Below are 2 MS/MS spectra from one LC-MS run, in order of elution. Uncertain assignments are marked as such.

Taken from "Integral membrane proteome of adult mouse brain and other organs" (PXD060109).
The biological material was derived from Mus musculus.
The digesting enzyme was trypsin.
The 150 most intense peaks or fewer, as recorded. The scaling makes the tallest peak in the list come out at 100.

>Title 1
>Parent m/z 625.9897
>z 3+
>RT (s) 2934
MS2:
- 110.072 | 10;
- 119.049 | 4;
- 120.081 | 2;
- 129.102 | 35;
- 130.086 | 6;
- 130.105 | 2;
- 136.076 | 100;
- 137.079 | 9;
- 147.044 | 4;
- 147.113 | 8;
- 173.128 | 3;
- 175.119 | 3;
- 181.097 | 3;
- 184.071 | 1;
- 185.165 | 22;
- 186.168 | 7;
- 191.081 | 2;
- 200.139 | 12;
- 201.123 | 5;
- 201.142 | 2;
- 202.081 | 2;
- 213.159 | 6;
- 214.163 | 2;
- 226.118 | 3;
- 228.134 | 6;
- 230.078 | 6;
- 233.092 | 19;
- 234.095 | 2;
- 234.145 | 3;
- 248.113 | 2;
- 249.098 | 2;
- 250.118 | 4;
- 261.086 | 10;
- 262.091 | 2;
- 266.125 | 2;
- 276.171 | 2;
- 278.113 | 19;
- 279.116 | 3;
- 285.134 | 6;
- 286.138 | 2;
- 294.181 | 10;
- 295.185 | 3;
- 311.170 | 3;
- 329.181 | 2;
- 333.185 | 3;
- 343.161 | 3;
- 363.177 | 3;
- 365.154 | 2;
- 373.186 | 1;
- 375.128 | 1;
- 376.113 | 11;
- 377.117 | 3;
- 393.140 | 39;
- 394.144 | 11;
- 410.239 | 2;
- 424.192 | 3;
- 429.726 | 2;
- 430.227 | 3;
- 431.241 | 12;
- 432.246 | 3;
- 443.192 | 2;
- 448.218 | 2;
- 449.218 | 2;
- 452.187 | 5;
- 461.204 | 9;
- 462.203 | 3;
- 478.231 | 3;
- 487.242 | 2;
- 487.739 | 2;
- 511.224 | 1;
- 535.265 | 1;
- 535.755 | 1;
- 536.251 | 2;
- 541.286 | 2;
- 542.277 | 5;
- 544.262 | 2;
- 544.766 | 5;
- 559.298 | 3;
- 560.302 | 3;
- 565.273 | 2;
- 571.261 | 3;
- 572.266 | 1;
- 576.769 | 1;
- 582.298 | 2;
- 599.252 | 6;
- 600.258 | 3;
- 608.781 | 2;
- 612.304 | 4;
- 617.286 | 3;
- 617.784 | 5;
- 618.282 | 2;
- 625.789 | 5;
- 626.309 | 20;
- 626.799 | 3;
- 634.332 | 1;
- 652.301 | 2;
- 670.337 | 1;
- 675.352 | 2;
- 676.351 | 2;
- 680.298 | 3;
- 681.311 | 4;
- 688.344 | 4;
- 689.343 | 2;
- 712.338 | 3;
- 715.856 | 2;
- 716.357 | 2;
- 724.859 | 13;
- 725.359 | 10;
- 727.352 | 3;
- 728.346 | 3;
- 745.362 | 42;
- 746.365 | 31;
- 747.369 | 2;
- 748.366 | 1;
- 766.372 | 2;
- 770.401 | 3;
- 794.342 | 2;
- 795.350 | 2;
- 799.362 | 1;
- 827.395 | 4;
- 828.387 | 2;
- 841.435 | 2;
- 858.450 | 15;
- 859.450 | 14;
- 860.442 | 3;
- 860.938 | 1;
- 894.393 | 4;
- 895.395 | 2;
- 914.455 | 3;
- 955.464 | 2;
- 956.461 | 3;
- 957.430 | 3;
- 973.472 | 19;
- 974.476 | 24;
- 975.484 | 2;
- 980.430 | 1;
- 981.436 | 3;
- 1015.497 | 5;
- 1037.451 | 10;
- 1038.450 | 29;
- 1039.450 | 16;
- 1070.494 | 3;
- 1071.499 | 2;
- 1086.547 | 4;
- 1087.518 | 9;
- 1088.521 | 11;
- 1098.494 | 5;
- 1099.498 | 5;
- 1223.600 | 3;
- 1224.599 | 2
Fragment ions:
* 147.113 = y1
* 234.145 = y2
* 770.401 = y8
* 914.455 = y10
* 1015.497 = y11
* 1086.547 = y12
* 1223.600 = y13
* 612.304 = y13^2+
* 724.859 = y15^2+
* 860.442 = y18^2+
* 228.134 = b2
* 329.181 = b3
* 130.086 = y1-NH3
* 430.227 = y4-H2O
* 449.218 = y10-NH3^2+
* 535.265 = y12-NH3^2+
* 715.856 = y15-H2O^2+
* 716.357 = y15-NH3^2+
* 311.170 = b3-H2O
* 410.239 = b4-H2O
* 670.337 = b14-H2O^2+
* 129.102 = a1
* 200.139 = a2
* 110.072 = imm(H)
* 130.105 = a1 M+1
* 201.142 = a2 M+1
* 725.359 = y15^2+ M+1
* 860.938 = y18^2+ M+1
* 1224.599 = y13 M+1
Peptide call: [Carbamidomethyl]-VATVPQHATSGPGPADVSK (75%)

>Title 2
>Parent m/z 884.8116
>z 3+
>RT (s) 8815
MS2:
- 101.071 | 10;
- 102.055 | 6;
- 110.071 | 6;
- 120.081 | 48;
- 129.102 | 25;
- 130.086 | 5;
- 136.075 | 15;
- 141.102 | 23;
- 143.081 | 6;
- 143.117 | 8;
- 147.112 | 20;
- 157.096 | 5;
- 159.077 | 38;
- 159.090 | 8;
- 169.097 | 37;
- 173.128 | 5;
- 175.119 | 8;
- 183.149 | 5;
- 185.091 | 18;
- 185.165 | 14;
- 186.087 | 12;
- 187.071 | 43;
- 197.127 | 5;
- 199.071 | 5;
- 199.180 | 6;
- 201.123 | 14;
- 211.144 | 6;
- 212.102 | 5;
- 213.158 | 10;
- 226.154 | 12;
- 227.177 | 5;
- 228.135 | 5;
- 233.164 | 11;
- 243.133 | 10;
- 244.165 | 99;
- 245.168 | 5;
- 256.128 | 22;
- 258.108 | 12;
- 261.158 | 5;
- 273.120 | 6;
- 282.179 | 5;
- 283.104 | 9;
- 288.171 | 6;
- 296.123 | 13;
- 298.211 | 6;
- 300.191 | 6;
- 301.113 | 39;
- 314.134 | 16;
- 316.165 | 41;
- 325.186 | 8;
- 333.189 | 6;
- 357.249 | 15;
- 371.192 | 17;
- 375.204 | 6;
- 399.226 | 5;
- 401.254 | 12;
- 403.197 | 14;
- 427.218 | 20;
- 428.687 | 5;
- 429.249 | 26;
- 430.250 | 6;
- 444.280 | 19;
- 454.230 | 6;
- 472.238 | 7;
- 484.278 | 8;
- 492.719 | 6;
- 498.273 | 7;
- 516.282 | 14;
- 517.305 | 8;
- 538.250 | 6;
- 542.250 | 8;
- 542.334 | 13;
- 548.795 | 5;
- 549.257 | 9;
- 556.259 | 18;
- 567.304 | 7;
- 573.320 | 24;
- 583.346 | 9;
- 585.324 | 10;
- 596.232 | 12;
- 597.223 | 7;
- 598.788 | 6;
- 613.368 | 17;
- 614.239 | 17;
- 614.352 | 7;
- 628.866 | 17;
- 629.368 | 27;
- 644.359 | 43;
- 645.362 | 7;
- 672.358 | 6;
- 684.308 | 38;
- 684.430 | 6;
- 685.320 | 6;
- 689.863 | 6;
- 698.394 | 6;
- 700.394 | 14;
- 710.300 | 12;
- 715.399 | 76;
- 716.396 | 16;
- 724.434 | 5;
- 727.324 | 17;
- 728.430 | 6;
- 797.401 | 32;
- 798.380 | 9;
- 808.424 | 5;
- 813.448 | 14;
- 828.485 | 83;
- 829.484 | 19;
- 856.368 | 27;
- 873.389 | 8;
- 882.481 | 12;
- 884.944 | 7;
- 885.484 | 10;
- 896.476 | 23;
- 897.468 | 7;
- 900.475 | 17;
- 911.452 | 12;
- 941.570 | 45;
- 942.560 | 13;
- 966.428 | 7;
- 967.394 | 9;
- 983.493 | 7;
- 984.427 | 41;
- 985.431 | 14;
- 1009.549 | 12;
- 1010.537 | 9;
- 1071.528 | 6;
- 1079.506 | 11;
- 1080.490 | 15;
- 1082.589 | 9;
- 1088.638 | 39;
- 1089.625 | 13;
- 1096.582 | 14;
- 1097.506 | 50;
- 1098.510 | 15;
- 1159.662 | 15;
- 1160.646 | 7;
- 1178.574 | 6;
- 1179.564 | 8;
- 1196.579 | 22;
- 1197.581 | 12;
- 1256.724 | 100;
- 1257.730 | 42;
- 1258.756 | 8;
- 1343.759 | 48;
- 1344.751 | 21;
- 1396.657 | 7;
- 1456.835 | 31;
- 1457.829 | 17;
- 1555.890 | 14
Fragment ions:
* 147.112 = y1
* 244.165 = y2
* 357.249 = y3
* 444.280 = y4
* 573.320 = y5
* 644.359 = y6
* 715.399 = y7
* 828.485 = y8
* 941.570 = y9
* 1088.638 = y10
* 1159.662 = y11
* 1256.724 = y12
* 628.866 = y12^2+
* 1343.759 = y13
* 1456.835 = y14
* 1555.890 = y15
* 186.087 = b2
* 301.113 = b3
* 614.239 = b6
* 727.324 = b7
* 856.368 = b8
* 984.427 = b9
* 1097.506 = b10
* 1196.579 = b11
* 129.102 = y1-H2O
* 130.086 = y1-NH3
* 226.154 = y2-H2O
* 283.104 = b3-H2O
* 596.232 = b6-H2O
* 710.300 = b7-NH3
* 967.394 = b9-NH3
* 1079.506 = b10-H2O
* 1080.490 = b10-NH3
* 1178.574 = b11-H2O
* 1179.564 = b11-NH3
* 273.120 = a3
* 141.102 = internal PA-CO
* 143.081 = internal AA
* 157.096 = internal PS-CO
* 159.077 = internal AN[Deamidated]-CO
* 169.097 = internal PA
* 173.128 = internal LS-CO
* 183.149 = internal LP-CO
* 185.091 = internal PS
* 185.165 = internal IV-CO
* 187.071 = internal AN[Deamidated]
* 199.180 = internal IL-CO
* 201.123 = internal LS
* 211.144 = internal LP
* 213.158 = internal IV
* 227.177 = internal IL
* 233.164 = internal FI-CO
* 243.133 = internal EL
* 256.128 = internal SPA
* 258.108 = internal EQ
* 261.158 = internal FI
* 282.179 = internal VLS-H2O
* 296.123 = internal PSE-H2O
* 298.211 = internal ILA
* 300.191 = internal VLS
* 314.134 = internal PSE
* 316.165 = internal PAF
* 371.192 = internal LEQ
* 403.197 = internal SPAF
* 427.218 = internal PSEL
* 429.249 = internal PAFI
* 484.278 = internal LEQI
* 542.334 = internal PAFIL
* 556.259 = internal PSELE
* 613.368 = internal PAFILA
* 101.071 = imm(Q)
* 102.055 = imm(E)
* 120.081 = imm(F)
* 245.168 = y2 M+1
* 430.250 = internal PAFI M+1
* 645.362 = y6 M+1
* 716.396 = y7 M+1
* 829.484 = y8 M+1
* 985.431 = b9 M+1
* 1098.510 = b10 M+1
* 1197.581 = b11 M+1
* 1257.730 = y12 M+1
* 1344.751 = y13 M+1
* 1457.829 = y14 M+1
Peptide call: NAN[Deamidated]PSELEQIVLSPAFILAAESLPK (50%); or N[Deamidated]ANPSELEQIVLSPAFILAAESLPK (45%)
The doubt is over which residue is modified.
Source protein: Collagen alpha-3(VI) chain (Col6a3, E9PWQ3) | Location: 976-1000 | Taxon: Mus musculus